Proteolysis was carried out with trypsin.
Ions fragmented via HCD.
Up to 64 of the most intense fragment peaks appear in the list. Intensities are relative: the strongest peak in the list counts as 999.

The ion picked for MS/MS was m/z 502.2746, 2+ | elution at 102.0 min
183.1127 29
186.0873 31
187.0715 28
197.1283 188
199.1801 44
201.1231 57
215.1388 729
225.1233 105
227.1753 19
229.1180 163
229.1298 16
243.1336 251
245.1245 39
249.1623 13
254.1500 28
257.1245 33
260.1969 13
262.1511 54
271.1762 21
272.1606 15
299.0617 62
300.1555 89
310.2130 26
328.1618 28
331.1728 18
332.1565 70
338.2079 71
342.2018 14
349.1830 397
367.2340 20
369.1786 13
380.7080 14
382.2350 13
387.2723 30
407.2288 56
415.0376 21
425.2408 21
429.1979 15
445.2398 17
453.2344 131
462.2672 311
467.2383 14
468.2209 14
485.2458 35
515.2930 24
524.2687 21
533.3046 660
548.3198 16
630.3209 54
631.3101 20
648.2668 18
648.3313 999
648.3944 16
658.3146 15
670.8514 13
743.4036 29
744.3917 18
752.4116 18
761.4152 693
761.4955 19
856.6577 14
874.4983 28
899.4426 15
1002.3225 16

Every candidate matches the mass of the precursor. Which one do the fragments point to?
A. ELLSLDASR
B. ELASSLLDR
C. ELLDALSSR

(C)
Counting the matched b and y ions gives 5 for A, 3 for B and 8 for C.

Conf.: 99%
Explained peaks: 648.3313 is y6, 215.1388 is a2, 761.4152 is y7, 533.3046 is y5, 349.1830 is y3, 462.2672 is y4, 243.1336 is b2, 229.1180 is internal LD, 453.2344 is b4-H2O, 225.1233 is b2-H2O, 300.1555 is internal LDA, 338.2079 is b3-H2O, 332.1565 is y3-NH3, 201.1231 is internal LS, 262.1511 is y2, 630.3209 is y6-H2O, 199.1801 is internal LL-CO, 245.1245 is y2-NH3, 743.4036 is y7-H2O, 183.1127 is internal LS-H2O, 874.4983 is y8, 254.1500 is internal ALS-H2O, 187.0715 is internal DA, 515.2930 is y5-H2O, 524.2687 is b5-H2O, 631.3101 is y6-NH3, 227.1753 is internal LL, 744.3917 is y7-NH3, 331.1728 is y3-H2O, 445.2398 is y4-NH3, 272.1606 is internal ALS, 342.2018 is internal LLD